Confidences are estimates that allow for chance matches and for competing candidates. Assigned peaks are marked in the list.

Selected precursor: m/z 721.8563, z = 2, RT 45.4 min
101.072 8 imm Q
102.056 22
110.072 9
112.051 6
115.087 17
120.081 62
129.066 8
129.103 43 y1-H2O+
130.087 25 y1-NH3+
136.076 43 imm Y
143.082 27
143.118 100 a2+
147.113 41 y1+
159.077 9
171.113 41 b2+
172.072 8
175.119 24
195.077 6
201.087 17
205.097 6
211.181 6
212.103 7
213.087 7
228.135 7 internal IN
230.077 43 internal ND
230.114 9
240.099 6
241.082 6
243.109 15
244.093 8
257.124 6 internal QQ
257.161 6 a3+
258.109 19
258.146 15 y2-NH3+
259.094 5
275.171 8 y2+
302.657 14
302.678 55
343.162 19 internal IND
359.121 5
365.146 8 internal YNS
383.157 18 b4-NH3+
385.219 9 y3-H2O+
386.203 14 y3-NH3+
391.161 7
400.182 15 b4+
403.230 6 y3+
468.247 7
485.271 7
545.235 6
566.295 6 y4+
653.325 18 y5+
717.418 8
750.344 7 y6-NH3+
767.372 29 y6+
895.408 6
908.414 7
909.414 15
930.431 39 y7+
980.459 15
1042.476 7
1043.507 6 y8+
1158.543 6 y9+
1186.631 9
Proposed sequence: GINDLYNSYQQK
Certainty: fairly confident
Monoisotopic mass: 1441.6838 Da
Intensity explained: 55%
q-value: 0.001
Precursor neutral mass: 1441.698 Da

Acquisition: Recorded for this sample: organism: mouse gut metagenome; material: faeces. Protease for the digest: trypsin. Fragmentation by HCD; spectra measured on Q Exactive HF.